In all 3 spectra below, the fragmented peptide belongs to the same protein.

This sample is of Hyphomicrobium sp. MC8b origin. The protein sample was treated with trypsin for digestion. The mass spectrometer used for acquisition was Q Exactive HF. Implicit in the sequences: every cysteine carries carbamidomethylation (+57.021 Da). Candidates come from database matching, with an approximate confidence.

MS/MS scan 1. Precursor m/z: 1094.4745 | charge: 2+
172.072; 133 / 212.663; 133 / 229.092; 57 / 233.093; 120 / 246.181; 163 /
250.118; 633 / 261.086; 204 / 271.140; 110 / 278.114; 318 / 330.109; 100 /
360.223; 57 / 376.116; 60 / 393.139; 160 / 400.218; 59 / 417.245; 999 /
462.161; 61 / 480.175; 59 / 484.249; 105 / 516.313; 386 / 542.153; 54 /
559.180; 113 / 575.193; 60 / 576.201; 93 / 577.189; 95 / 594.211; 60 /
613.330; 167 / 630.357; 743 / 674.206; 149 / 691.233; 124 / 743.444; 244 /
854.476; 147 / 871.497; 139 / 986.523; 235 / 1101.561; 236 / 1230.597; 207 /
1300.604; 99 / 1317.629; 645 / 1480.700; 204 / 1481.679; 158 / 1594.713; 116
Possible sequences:
1) NYDSNNYSEDDQINVGNVK (99%)
Fragment assignments: GN internal (172.072), NN internal (229.092), y(2) (246.181), a(2) (250.118), b(2)-NH3 (261.086), NVG internal (271.140), b(2) (278.114), y(3) (360.223), b(3)-NH3 (376.116), b(3) (393.139), y(4)-NH3 (400.218), y(4) (417.245), b(4)-H2O (462.161), b(4) (480.175), y(5) (516.313), b(5)-H2O (576.201), b(5)-NH3 (577.189), b(5) (594.211), y(6)-NH3 (613.330), y(6) (630.357), b(6)-NH3 (691.233), y(7) (743.444), y(8)-NH3 (854.476), y(8) (871.497), y(9) (986.523), y(10) (1101.561), y(11) (1230.597), y(12)-NH3 (1300.604), y(12) (1317.629), y(13) (1480.700)

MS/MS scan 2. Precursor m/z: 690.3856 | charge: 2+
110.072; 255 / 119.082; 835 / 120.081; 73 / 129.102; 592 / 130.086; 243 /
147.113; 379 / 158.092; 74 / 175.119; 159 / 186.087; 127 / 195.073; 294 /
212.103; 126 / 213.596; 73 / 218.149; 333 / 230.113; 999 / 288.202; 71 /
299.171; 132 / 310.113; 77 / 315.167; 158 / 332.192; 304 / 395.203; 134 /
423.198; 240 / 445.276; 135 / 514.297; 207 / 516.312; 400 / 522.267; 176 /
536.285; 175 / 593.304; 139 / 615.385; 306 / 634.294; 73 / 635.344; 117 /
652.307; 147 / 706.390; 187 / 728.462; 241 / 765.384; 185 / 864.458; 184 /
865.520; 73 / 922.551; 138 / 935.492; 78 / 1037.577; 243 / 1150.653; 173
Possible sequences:
1) TQLDGHLVALNAK (99%)
Fragment assignments: imm(H) (110.072), y(1)-H2O (129.102), y(1)-NH3 (130.086), y(1) (147.113), NA-CO internal (158.092), NA internal (186.087), b(2)-H2O (212.103), y(2) (218.149), b(2) (230.113), ALN internal (299.171), DGH internal (310.113), y(3)-NH3 (315.167), y(3) (332.192), LDGH internal (423.198), y(4) (445.276), y(5) (516.312), y(6) (615.385), b(6)-H2O (634.294), b(6) (652.307), y(7) (728.462), b(7) (765.384), b(8) (864.458), y(8) (865.520), y(9) (922.551), b(9) (935.492), y(10) (1037.577), y(11) (1150.653)

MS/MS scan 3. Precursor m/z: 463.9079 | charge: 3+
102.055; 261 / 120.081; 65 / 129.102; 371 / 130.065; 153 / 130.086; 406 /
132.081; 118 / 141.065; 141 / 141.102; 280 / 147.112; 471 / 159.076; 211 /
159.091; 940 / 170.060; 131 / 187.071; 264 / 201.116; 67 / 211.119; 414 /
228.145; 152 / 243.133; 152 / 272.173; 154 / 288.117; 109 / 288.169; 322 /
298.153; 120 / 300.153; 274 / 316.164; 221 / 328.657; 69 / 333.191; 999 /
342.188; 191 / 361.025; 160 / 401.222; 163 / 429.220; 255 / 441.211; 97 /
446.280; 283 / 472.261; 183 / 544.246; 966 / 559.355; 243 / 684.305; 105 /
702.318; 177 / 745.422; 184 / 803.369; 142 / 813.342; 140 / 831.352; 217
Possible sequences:
1) ARNSDTGELLWK (99%)
Fragment assignments: imm(E) (102.055), y(1)-H2O (129.102), y(1)-NH3 (130.086), TG-H2O internal (141.065), y(1) (147.112), TG internal (159.076), imm(W) (159.091), GE internal (187.071), b(2)-NH3 (211.119), b(2) (228.145), EL internal (243.133), TGE internal (288.117), GEL internal (300.153), y(2)-NH3 (316.164), y(2) (333.191), b(3) (342.188), a(4) (401.222), b(4) (429.220), y(3) (446.280), b(5) (544.246), y(4) (559.355), b(7)-H2O (684.305), b(7) (702.318), y(6) (745.422), b(8)-H2O (813.342), b(8) (831.352)

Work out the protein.
Methanol dehydrogenase (Cytochrome) large subunit apoprotein (SAMN04488557_2193, A0A1I7NHC5, Hyphomicrobium facile).

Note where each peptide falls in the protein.
NYDSNNYSEDDQINVGNVK (52-70), TQLDGHLVALNAK (159-171), ARNSDTGELLWK (530-541).

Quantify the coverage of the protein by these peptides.
7% of the sequence (44 out of 629 residues).